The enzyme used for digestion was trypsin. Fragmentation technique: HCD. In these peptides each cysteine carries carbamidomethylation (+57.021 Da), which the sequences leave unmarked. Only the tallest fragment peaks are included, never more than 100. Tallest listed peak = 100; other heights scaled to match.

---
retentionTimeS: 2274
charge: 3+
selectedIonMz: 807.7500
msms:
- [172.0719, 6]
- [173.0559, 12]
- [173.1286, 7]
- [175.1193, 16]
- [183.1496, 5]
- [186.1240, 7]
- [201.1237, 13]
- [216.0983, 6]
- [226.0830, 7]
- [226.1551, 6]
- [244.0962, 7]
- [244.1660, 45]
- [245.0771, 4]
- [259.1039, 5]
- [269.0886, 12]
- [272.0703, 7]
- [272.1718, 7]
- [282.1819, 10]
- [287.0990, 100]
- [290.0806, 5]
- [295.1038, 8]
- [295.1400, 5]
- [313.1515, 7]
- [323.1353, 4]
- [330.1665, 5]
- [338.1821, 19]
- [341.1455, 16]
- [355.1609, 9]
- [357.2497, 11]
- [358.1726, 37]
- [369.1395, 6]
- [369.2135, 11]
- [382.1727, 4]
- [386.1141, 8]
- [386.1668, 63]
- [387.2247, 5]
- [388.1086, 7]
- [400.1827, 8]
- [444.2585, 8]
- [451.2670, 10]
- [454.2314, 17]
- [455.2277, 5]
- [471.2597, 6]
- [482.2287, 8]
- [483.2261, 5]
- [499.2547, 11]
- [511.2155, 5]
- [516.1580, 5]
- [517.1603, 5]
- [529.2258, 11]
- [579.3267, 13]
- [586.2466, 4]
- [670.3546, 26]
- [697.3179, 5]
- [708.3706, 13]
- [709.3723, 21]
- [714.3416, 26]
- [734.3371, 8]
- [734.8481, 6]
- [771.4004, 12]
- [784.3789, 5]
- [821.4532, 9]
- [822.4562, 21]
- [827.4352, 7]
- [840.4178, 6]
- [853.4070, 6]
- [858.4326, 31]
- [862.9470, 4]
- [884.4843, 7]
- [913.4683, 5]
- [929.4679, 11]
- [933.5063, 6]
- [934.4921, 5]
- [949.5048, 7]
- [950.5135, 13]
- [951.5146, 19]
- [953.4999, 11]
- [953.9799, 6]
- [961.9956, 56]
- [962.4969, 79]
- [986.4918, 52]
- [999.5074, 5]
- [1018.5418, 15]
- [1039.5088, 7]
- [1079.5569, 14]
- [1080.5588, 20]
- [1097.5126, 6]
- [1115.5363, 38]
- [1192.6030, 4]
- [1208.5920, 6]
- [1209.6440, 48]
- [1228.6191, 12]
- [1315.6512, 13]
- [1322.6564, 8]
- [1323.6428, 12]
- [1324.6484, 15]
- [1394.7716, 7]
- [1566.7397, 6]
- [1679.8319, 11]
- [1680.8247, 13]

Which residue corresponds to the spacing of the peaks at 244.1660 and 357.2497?
Observed difference: 113.0837. Matching residue: leucine or isoleucine (L/I). Residue mass: 113.0841.

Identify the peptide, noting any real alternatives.
DGNVIPTNSEGKPIDENGQVLPK
Posterior probability: 99%

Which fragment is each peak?
173.0559 b2+
226.1551 y2-H2O+
244.1660 y2+
259.1039 a3+
269.0886 b3-H2O+
287.0990 b3+
295.1400 internal PTN-H2O
313.1515 internal PTN
357.2497 y3+
358.1726 a4+
369.1395 b4-NH3+
386.1668 b4+
400.1827 internal PTNS
471.2597 a5+
482.2287 b5-NH3+
499.2547 b5+
529.2258 internal PTNSE
586.2466 internal PTNSEG
862.9470 y16++
884.4843 y8+
913.4683 y17++
961.9956 y18++
962.4969 y18++ M+1
999.5074 y9+
1018.5418 y19++
1209.6440 y11+
1394.7716 y13+
Likely also present: LSVSLEGASTPETAPR [z=2] - y1+ 175.1193, b2+ 201.1237, y2+ 272.1718, b4+ 387.2247, y4+ 444.2585, y6+ 670.3546, y7+ 771.4004, y8+ 858.4326, y9+ 929.4679, y10+ 986.4918, y11+ 1115.5363, y12+ 1228.6191, y13+ 1315.6512